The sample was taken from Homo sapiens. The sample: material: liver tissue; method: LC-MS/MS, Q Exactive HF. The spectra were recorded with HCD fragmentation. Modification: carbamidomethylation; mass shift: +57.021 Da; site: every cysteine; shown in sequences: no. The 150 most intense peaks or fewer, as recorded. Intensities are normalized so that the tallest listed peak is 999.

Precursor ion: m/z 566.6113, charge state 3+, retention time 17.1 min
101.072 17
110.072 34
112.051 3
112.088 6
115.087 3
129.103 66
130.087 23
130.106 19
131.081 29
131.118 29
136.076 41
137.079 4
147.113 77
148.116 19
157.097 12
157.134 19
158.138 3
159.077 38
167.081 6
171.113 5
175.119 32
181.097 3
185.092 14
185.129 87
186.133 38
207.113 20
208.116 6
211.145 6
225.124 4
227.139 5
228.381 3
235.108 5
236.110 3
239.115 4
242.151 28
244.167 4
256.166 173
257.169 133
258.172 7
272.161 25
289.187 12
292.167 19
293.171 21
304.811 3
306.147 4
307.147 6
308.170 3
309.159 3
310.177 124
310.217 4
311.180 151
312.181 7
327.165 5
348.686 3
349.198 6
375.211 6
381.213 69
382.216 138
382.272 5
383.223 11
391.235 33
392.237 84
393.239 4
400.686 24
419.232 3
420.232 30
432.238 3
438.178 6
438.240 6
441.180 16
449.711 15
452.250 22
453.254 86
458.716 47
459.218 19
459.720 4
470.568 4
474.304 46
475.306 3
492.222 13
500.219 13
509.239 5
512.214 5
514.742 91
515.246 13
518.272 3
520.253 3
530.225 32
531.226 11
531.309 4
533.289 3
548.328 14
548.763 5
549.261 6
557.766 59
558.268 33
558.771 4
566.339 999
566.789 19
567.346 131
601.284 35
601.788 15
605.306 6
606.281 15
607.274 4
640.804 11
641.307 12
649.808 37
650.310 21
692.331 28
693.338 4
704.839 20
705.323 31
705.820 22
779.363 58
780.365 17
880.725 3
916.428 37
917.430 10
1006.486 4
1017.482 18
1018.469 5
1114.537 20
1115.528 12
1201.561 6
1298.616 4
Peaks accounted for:
175.119  y_1 +R
518.272  y_4 +NTQ
605.306  y_5 +S
692.331  y_6 +S
779.363  y_7 +S
916.428  y_8 +H
458.716  y_8^2+
1017.482  y_9 +T
509.239  y_9^2+
1114.537  y_10 +P
557.766  y_10^2+
1201.561  y_11 +S
601.284  y_11^2+
1298.616  y_12 +P
649.808  y_12^2+
159.077  b_2 +SA
272.161  b_3 +L
1006.486  b_10
449.711  y_8-H2O^2+
548.763  y_10-H2O^2+
549.261  y_10-NH3^2+
640.804  y_12-H2O^2+
641.307  y_12-NH3^2+
704.839  y_13-H2O^2+
705.323  y_13-NH3^2+
382.216  b_4-H2O
131.081  a_2
244.167  a_3
520.253  internal PSPTH
101.072  imm Q
110.072  imm H
112.088  imm R-NH3
383.223  b_4-H2O isotope
459.218  y_8^2+ isotope
459.720  y_8^2+ 2nd isotope
558.268  y_10^2+ isotope
558.771  y_10^2+ 2nd isotope
601.788  y_11^2+ isotope
650.310  y_12^2+ isotope
693.338  y_6 isotope
705.820  y_13-NH3^2+ isotope
780.365  y_7 isotope
917.430  y_8 isotope
Peptide matches:
  SALQPSPTHSSSNTQR	near certain, 99%
PTMs: none; Formula: C68H112N24O27; Matched intensity: 24%; Backbone bonds with an ion: 12 of 15; Protein match: Inter-alpha-trypsin inhibitor heavy chain H1 (ITIH1, P19827); Location: 646-661; Measured neutral mass: 1696.812 Da; Order not fixed by the main ion series: S1-A2, N13-Q15